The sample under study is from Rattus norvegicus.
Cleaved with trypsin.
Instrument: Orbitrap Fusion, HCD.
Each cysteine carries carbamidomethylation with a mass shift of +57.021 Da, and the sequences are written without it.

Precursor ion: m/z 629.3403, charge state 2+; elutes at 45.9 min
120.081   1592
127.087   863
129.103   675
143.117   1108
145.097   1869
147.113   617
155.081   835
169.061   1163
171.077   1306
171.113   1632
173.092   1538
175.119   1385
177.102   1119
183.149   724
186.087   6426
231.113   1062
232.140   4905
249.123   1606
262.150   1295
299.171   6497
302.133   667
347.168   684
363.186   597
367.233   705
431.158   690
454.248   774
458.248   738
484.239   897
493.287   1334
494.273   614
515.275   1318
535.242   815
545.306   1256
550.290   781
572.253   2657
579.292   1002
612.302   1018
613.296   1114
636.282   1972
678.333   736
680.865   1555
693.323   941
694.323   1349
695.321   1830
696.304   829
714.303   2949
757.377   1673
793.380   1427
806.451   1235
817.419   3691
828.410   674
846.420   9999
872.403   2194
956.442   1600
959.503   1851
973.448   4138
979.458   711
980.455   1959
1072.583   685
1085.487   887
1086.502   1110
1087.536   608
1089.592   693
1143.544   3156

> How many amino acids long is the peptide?
The peptide is 12 residues long.

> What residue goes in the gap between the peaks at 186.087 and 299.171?
Subtraction gives 113.084, which matches the residue mass of leucine or isoleucine (L/I) (113.084).

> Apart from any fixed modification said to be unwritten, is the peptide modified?
Yes. Present: deamidation on N9.

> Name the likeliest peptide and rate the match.
GQLLPITGN[Deamidated]SEK (95%)

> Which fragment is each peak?
y1-H2O at 129.103 | y1 at 147.113 | b2-NH3 at 169.061 | b2 at 186.087 | b3 at 299.171 | y3 at 363.186 | internal-PITGN[Deamidated] at 484.239 | y6 at 636.282 | y8-H2O at 828.410 | y8 at 846.420 | y9 at 959.503 | y10 at 1072.583

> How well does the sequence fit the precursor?
The deviation from the calculated m/z of 629.3379 is +3.8 ppm.

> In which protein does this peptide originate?
Collagen alpha-5(VI) chain (Col6a5, A0A0G2JTX7), residues 1174 to 1185.